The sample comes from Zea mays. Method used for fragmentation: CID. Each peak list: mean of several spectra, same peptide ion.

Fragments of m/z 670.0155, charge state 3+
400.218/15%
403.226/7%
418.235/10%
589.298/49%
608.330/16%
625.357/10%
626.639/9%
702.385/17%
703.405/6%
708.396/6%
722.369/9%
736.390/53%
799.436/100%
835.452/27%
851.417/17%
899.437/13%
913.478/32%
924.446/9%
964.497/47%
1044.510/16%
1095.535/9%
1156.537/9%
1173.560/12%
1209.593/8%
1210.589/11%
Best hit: IPPSVNQVEMNPIWQQK
P(correct): 99%
Molecular formula: C90H142N24O26S
Calculated monoisotopic mass: 2007.0248 Da
Matched intensity: 87%
Bonds covered: 10 of 16
Residues whose order the peaks leave open: I1-P2, P3-N6, Q15-K17
Assignments:
403.23 → y3 +QQK
589.30 → y4 +W
702.39 → y5 +I
799.44 → y6 +P
400.22 → y6^2+
913.48 → y7 +N
1044.51 → y8 +M
1173.56 → y9 +E
899.44 → y15^2+
608.33 → b6
736.39 → b7 +Q
835.45 → b8 +V
964.50 → b9 +E
1095.54 → b10 +M
1209.59 → b11 +N
1156.54 → y9-NH3
708.40 → a7
1210.59 → b11 13C